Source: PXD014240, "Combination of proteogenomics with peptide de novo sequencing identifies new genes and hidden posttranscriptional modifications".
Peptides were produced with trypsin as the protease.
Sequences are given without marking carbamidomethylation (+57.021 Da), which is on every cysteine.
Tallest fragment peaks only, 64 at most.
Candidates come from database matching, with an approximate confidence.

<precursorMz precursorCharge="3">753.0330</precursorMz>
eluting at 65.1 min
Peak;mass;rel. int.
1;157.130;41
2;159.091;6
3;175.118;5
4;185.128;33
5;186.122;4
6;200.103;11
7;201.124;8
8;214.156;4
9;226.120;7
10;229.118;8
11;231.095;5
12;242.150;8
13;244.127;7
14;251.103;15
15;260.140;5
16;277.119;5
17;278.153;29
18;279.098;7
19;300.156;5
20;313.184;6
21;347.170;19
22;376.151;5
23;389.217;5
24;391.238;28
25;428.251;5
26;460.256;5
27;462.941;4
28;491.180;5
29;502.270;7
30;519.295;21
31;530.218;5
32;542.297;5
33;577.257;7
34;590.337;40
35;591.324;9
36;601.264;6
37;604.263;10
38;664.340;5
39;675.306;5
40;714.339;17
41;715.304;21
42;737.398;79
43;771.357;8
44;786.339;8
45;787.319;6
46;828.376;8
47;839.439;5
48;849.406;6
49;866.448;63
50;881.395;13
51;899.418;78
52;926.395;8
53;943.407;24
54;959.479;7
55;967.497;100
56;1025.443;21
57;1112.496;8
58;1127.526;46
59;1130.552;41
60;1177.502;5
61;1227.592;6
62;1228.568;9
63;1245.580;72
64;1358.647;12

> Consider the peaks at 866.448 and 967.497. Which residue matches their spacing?
The residue matching the gap of 101.049 is threonine (T), residue mass 101.048.

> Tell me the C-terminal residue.
That is lysine (K).

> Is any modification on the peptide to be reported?
The answer is no.

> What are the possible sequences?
{"LADKNGDGQIDYTEFAQIMK": "99%"}

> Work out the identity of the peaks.
185.128,b2
200.103,internal AQ
201.124,internal ID-CO
214.156,internal QI-CO
229.118,internal ID
231.095,internal TE
242.150,internal QI
244.127,internal DK
251.103,internal DY-CO
260.140,y2-H2O
277.119,internal EF
278.153,y2
279.098,internal DY
300.156,b3
313.184,internal AQI
347.170,internal FAQ
391.238,y3
428.251,b4
460.256,internal FAQI
502.270,y4-NH3
519.295,y4
542.297,b5
590.337,y5
714.339,b7
737.398,y6
771.357,b8
849.406,y7-NH3
866.448,y7
881.395,b9-H2O
899.418,b9
967.497,y8
1127.526,b11
1130.552,y9
1227.592,y10-H2O
1228.568,y10-NH3
1245.580,y10
1358.647,y11